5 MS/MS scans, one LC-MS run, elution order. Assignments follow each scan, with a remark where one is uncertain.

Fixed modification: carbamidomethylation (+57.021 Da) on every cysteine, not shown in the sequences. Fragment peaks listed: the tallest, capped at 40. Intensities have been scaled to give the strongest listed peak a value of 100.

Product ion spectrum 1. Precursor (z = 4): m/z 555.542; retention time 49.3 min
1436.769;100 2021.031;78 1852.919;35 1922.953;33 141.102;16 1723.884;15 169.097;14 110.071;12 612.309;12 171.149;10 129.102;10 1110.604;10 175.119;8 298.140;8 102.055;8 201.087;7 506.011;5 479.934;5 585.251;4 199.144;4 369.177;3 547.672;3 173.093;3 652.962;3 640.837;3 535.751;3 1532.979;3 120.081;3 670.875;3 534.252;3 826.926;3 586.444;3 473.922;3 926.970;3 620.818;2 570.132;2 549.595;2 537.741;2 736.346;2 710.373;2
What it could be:
  VVPAEATDPVEQRAQEAPRR (very likely, 90%)
Protein match: Cholecystokinin (Cck, P09240)
Organism: Mus musculus
Neutral mass: 2218.139 Da
Order not fixed by the main ion series: P3-A4, T7-D8, P9-R19
What each peak is:
m/z 175.119: y1
m/z 1436.769: y12
m/z 826.926: y14^2+
m/z 1723.884: y15
m/z 1852.919: y16
m/z 926.970: y16^2+
m/z 2021.031: y18
m/z 506.011: y18^4+
m/z 199.144: b2
m/z 612.309: y10-17^2+
m/z 710.373: y12-17^2+
m/z 171.149: a2
m/z 141.102: PA-28 internal
m/z 169.097: PA internal
m/z 173.093: AT internal
m/z 201.087: AE internal
m/z 298.140: PAE internal
m/z 369.177: PAEA internal
m/z 585.251: PAEATD internal
m/z 102.055: imm(E)

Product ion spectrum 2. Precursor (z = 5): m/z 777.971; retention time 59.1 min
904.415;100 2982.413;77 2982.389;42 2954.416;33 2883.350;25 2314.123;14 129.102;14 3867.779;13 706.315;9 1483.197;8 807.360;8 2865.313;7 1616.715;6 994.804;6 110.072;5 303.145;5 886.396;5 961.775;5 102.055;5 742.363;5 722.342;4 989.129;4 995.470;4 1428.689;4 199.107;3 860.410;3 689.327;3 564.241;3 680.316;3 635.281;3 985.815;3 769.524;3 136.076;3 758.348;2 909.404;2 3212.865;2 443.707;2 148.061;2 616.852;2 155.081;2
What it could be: unassigned
Neutral mass: 3884.819 Da

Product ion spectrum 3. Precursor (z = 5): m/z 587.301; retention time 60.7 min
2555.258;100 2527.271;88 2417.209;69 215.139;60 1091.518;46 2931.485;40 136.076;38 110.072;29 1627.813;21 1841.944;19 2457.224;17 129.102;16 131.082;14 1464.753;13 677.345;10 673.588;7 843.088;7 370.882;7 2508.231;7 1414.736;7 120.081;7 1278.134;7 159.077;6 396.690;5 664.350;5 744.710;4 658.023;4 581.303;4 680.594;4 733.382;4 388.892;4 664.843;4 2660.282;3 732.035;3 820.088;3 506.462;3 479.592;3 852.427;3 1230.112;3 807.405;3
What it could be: no peptide assigned
Neutral mass: 2931.469 Da

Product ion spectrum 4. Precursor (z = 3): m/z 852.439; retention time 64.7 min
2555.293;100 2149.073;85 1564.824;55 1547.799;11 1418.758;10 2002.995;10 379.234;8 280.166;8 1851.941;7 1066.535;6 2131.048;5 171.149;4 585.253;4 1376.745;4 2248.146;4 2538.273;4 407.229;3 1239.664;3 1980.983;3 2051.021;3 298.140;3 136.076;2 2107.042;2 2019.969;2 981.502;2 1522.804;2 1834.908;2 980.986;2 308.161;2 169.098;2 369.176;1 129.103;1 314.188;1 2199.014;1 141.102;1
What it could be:
  [Gln->pyro-Glu]-QPVVPAEATDPVEQRAQEAPRRQ (very likely, 90%)
Protein match: Cholecystokinin (Cck, P09240)
Organism: Mus musculus
Neutral mass: 2554.295 Da
Order not fixed by the main ion series: Q1-V3, P5-A6, A8-D10, P11-E13, Q14-E18, A19-Q23
What each peak is:
m/z 314.188: y5^2+
m/z 1239.664: y10
m/z 1564.824: y13
m/z 1851.941: y16
m/z 1980.983: y17
m/z 2149.073: y19
m/z 2248.146: y20
m/z 308.161: b3
m/z 407.229: b4
m/z 1547.799: y13-17
m/z 1834.908: y16-17
m/z 2131.048: y19-18
m/z 1066.535: y19-17^2+
m/z 280.166: a3
m/z 379.234: a4
m/z 2555.293: precursor
m/z 141.102: PA-28 internal
m/z 169.098: PA internal
m/z 298.140: PAE internal
m/z 369.176: PAEA internal
m/z 585.253: PAEATD internal

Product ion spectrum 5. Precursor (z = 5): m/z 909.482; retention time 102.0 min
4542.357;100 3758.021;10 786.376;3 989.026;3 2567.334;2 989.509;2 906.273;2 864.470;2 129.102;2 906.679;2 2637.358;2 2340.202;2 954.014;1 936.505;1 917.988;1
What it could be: not identified
Neutral mass: 4542.374 Da

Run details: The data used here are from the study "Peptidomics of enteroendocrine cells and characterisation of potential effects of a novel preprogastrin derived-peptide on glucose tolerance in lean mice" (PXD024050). Organism(s): Mus musculus. Protease digestion: not performed. The instrument in this experiment was Q Exactive.